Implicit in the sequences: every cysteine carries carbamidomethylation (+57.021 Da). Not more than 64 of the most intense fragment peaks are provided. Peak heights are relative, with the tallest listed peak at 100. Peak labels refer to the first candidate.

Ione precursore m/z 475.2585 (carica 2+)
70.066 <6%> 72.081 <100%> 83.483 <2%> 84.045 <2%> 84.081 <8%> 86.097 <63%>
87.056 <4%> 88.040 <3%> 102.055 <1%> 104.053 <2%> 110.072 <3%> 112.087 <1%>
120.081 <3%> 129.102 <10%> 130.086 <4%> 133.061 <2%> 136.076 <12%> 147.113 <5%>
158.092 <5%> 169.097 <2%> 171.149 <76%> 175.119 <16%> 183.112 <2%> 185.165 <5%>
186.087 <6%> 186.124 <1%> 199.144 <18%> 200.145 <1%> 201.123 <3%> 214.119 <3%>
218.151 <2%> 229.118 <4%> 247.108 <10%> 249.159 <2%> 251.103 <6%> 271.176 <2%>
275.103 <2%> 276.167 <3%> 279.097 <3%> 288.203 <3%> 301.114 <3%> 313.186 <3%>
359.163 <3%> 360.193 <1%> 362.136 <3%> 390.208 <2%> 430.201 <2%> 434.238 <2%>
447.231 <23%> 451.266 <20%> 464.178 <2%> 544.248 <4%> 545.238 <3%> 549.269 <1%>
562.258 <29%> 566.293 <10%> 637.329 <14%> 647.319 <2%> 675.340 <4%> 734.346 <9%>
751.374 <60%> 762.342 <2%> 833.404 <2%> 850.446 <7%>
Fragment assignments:
72.08  immonium V
171.15  a2
86.10  immonium L/I
751.37  y6
451.27  y3
199.14  b2
175.12  y1
637.33  y5
136.08  immonium Y
566.29  y4
734.35  y6-NH3
850.45  y7
251.10  DY-CO internal
186.09  NA internal
158.09  y1-NH3
87.06  immonium N
214.12  VN internal
279.10  DY internal
301.11  NAD internal
313.19  b3
88.04  immonium D
288.20  y2
464.18  NADY internal
271.18  y2-NH3
434.24  y3-NH3
112.09  immonium R-NH3
549.27  y4-NH3
186.12  VN-CO internal
Top candidate: VVNADYLR
Assignment confidence: very high, 99%
Modified residues: none
Elemental formula: C42H68N12O13
Theoretical neutral mass: 948.5029 Da
Share of listed intensity explained: 74%
From protein: Putative membrane protein (PBR_0103, D8E0Q3)
Protein positions: 729-736
Order taken from the database: none

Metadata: Biological source: Segatella baroniae B14. Sample details: strain: B14; material: cells; medium: M2-B. Enzyme used for proteolysis: trypsin. Mass spectrometer Q Exactive HF, fragmentation HCD.